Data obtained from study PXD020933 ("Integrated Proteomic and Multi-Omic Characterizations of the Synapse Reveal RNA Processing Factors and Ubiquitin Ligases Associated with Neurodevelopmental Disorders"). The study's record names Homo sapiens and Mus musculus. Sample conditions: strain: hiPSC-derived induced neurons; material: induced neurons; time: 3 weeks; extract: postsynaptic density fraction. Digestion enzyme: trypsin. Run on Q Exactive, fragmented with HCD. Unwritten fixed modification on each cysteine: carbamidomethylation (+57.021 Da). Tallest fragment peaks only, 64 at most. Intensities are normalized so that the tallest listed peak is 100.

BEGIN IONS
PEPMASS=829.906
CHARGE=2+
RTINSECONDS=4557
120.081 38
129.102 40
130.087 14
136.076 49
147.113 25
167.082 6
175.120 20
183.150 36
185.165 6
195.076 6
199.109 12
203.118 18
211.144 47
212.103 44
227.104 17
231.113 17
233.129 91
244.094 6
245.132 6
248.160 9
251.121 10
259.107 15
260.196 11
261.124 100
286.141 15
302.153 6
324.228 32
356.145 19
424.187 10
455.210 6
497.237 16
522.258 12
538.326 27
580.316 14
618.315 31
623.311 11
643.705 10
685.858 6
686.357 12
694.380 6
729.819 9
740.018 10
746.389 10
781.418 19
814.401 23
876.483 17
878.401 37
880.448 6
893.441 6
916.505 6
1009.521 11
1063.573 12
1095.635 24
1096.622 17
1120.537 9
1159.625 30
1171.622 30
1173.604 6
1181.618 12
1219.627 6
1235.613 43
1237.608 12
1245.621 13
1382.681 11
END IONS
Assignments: 147.113 y1; 248.160 y2; 694.380 y6; 781.418 y7; 1009.521 y9; 1235.613 y11; 618.315 y11^2+; 261.124 b2; 424.187 b3; 878.401 b7; 129.102 y1-H2O; 130.087 y1-NH3; 1171.622 y11-CH4SO; 233.129 a2; 356.145 internal PEE; 455.210 internal PEEV; 120.081 imm F; 136.076 imm Y
Putative peptide: [+26.0157]-SFYPEEVSSM[+15.9949]VLTK
Est. probability: 0.75
Also possible: none found
Precursor neutral mass: 1657.797 Da